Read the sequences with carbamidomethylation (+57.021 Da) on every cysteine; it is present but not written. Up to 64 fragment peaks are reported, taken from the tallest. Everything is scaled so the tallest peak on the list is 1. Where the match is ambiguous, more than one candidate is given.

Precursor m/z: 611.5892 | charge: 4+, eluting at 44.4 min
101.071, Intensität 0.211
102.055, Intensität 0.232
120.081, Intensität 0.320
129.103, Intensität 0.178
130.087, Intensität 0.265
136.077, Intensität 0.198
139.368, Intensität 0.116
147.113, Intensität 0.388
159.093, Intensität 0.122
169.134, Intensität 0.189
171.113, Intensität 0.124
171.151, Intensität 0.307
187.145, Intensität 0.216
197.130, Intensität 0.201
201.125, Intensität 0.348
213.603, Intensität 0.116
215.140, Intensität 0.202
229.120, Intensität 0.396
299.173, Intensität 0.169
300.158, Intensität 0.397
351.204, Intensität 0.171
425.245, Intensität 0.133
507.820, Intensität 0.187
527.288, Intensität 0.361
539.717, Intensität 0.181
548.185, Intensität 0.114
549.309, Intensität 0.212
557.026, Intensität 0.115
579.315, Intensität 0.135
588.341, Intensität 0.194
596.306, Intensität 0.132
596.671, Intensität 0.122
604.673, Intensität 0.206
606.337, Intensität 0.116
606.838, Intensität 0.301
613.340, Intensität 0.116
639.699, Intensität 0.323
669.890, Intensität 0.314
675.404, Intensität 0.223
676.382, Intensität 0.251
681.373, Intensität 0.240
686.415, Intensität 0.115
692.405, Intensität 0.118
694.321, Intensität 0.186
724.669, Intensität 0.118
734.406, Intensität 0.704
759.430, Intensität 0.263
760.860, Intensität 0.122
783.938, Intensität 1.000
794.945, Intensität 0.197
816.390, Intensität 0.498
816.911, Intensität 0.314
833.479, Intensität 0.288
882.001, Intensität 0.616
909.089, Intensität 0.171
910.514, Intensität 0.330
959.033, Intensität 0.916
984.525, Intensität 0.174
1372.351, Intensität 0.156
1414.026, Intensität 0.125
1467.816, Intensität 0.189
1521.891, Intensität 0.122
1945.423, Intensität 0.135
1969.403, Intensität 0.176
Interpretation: VEAVQPGPVVELQLSLSQERHK
Chance of being right: 99%
Modified residues: none; Intensity explained: 61%; Protein: Synaptopodin-2 (SYNPO2, Q9UMS6); Location: 188-209
Ions assigned: 101.071 imm Q, 102.055 imm E, 129.103 y1-H2O, 130.087 y1-NH3, 147.113 y1, 169.134 int PV-CO, 171.113 int AV, 197.130 int PV, 201.125 a2, 229.120 b2, 299.173 int AVQ, 300.158 b3, 351.204 int PGPV, 425.245 int PVVE, 527.288 b5, 549.309 y9^2, 579.315 int PGPVVE, 588.341 y15^3, 606.337 b6-H2O, 613.340 y10^2, 639.699 y17^3, 669.890 y11^2, 681.373 b7, 734.406 y12^2, 783.938 y13^2, 833.479 y14^2, 882.001 y15^2, 910.514 y16^2, 959.033 y17^2, 984.525 y8, 1467.816 y12

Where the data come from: Sample: Homo sapiens. Cleavage enzyme: trypsin. Spectra were acquired by HCD fragmentation.